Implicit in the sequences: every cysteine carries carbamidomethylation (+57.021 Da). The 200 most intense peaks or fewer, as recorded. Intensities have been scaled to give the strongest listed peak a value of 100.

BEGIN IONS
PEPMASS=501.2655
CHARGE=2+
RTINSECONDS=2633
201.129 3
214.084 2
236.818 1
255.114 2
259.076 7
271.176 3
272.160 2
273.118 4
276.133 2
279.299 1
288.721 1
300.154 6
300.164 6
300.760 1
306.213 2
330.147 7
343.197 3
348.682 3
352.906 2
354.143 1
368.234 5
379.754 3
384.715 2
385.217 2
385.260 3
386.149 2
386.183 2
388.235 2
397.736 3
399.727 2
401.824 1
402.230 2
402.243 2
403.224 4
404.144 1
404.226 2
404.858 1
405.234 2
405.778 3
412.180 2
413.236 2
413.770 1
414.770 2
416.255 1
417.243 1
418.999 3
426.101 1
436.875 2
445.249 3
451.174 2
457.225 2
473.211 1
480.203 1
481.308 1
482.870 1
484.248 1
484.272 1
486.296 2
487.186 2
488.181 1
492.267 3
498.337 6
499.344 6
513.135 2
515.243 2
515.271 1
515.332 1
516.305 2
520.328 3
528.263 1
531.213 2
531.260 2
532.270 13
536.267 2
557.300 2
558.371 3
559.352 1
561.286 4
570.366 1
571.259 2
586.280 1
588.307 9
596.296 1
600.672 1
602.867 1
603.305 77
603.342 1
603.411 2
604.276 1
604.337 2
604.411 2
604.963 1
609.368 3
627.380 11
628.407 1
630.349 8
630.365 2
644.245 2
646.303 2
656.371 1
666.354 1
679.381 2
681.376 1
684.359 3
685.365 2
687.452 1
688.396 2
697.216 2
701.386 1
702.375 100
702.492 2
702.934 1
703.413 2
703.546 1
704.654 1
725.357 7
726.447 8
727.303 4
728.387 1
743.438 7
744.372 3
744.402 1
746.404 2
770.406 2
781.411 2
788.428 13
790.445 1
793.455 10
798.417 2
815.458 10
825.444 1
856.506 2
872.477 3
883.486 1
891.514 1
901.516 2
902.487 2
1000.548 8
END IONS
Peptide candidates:
  DAIVAELDR [almost certain, 99%]
Formula: C42H72N12O16
Calculated monoisotopic mass: 1000.5189 Da
Precursor mass error: -2.5 ppm
Bonds covered: 5 of 8
Protein match: Coatomer subunit epsilon (COPE, Q28104)
Protein's organism: Bos taurus
Order taken from the database: D1-A2, L7-R9
Assignments:
- 272.160: a3
- 273.118: y2-NH3
- 300.154: b3
- 385.217: y3-H2O
- 403.224: y3
- 413.236: IVAE internal
- 515.243: y4-NH3
- 532.270: y4
- 586.280: y5-NH3
- 603.305: y5
- 684.359: y6-H2O
- 685.365: y6-H2O isotope
- 702.375: y6
- 815.458: y7

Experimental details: Species: Bos taurus. The sample: material: pool of 4 embryos; time: 8-12 cell stage. The digestion used trypsin. The peptides were measured on timsTOF.